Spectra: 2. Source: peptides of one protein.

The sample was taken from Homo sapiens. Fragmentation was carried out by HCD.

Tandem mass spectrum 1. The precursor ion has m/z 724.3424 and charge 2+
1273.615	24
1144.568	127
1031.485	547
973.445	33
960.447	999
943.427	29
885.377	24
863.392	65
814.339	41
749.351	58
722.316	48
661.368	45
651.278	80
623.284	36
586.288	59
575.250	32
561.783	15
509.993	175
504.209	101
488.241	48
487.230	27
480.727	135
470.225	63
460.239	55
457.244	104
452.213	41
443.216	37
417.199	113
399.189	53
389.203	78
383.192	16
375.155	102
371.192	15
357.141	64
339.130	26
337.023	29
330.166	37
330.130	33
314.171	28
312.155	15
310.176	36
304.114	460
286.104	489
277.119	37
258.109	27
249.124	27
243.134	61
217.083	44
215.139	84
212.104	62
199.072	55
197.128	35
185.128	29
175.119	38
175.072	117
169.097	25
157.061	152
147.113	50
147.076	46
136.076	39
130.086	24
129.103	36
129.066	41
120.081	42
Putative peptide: SSEIAPNYEFYK
How sure: confident
Peak labels: 960.447 is y7+ | 1031.485 is y8+ | 286.104 is b3-H2O+ | 304.114 is b3+ | 157.061 is b2-H2O+ | 480.727 is y7++ | 1144.568 is y9+ | 175.072 is b2+ | 417.199 is b4+ | 457.244 is y3+ | 504.209 is int PNYE | 215.139 is int EI-CO | 651.278 is int PNYEF | 389.203 is a4+ | 863.392 is y6+ | 470.225 is b5-H2O+ | 212.104 is int PN | 243.134 is int EI | 586.288 is y4+ | 749.351 is y5+ | 460.239 is a5+ | 199.072 is int SE-H2O | 399.189 is b4-H2O+ | 147.113 is y1+ | 488.241 is b5+ | 147.076 is a2+ | 217.083 is int SE | 120.081 is imm(F) | 814.339 is int PNYEFY | 136.076 is imm(Y) | 330.166 is int SEI | 277.119 is int EF | 310.176 is y2+ | 129.103 is y1-H2O+ | 943.427 is y7-NH3+ | 185.128 is int IA | 314.171 is int EIA | 249.124 is int EF-CO | 169.097 is int AP | 1273.615 is y10+ | 130.086 is y1-NH3+ | 312.155 is int SEI-H2O

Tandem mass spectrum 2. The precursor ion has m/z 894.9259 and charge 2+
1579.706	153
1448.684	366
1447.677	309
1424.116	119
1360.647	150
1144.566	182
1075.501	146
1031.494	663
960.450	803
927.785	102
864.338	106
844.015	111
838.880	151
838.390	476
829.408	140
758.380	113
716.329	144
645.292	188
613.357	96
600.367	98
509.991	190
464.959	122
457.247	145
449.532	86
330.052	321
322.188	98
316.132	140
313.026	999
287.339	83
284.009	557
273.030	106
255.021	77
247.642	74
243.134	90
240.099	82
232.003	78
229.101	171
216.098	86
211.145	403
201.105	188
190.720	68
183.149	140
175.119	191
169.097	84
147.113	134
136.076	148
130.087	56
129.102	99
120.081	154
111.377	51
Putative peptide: IPMSSEIAPNYEFYK
How sure: fairly confident
Peak labels: 960.450 is y7+ | 1031.494 is y8+ | 838.390 is y14++ | 211.145 is b2+ | 1448.684 is y12+ 13C | 1447.677 is y12+ | 201.105 is int PM-CO | 645.292 is b6+ | 1144.566 is y9+ | 229.101 is int PM | 120.081 is imm(F) | 1360.647 is y11+ | 136.076 is imm(Y) | 457.247 is y3+ | 183.149 is a2+ | 316.132 is int PMS | 829.408 is b8+ | 147.113 is y1+ | 758.380 is b7+ | 129.102 is y1-H2O+ | 243.134 is int EI | 169.097 is int AP | 130.087 is y1-NH3+

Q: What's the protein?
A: Forkhead box protein P2 (FOXP2, O15409).

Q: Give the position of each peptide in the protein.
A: IPMSSEIAPNYEFYK (485-499), SSEIAPNYEFYK (488-499).

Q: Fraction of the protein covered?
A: 15 of 715 amino acid residues (2%).